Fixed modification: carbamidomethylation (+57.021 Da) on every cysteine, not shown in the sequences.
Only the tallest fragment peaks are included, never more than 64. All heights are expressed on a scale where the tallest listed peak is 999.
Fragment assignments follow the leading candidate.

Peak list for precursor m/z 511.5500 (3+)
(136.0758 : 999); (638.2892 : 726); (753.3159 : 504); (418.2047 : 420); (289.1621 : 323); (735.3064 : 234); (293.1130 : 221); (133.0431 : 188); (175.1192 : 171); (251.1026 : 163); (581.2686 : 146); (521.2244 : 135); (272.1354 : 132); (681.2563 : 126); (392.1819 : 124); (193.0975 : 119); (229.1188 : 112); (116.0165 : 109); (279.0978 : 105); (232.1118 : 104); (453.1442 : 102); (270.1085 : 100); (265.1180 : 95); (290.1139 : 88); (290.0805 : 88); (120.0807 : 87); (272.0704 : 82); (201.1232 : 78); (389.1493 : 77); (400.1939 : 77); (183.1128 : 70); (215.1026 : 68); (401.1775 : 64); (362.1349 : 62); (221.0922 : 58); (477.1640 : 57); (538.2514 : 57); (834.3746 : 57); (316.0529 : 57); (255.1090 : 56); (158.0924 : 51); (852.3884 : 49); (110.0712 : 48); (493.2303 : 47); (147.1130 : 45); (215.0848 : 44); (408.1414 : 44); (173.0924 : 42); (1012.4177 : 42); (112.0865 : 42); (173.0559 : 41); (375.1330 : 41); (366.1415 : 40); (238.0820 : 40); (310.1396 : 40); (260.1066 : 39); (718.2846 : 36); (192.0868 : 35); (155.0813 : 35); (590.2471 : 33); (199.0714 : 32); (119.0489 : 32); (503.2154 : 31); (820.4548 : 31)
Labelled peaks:
immonium Y 136.0758
y5 638.2892
y6 753.3159
y3 418.2047
y2 289.1621
y6-H2O 735.3064
int(YE) 293.1130
immonium C(cam) 133.0431
y1 175.1192
int(DY-CO) 251.1026
y4 581.2686
b4 521.2244
y2-NH3 272.1354
b5 681.2563
b3 392.1819
int(GY-CO) 193.0975
b2 229.1188
int(DY) 279.0978
int(CV-CO) 232.1118
int(YEC) 453.1442
int(YE-CO) 265.1180
int(EC) 290.0805
int(EC-H2O) 272.0704
a2 201.1232
int(ECV) 389.1493
y3-H2O 400.1939
int(VD) 215.1026
y3-NH3 401.1775
int(GY) 221.0922
y7-H2O 834.3746
y1-NH3 158.0924
y7 852.3884
a4 493.2303
int(DYE) 408.1414
y8 1012.4177
immonium R-NH3 112.0865
int(DG) 173.0559
int(CVD) 375.1330
int(CV) 260.1066
b4-H2O 503.2154
Leading candidate: LDYECVDGYENR, secure
Modified residues: only the fixed ones
Calculated mass: 1531.6249 Da
Intensity explained: 83%
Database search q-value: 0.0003
Observed mass: 1531.628 Da
Order taken from the database: L1-D2

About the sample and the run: The proteins were cleaved with trypsin. Recorded on Q Exactive.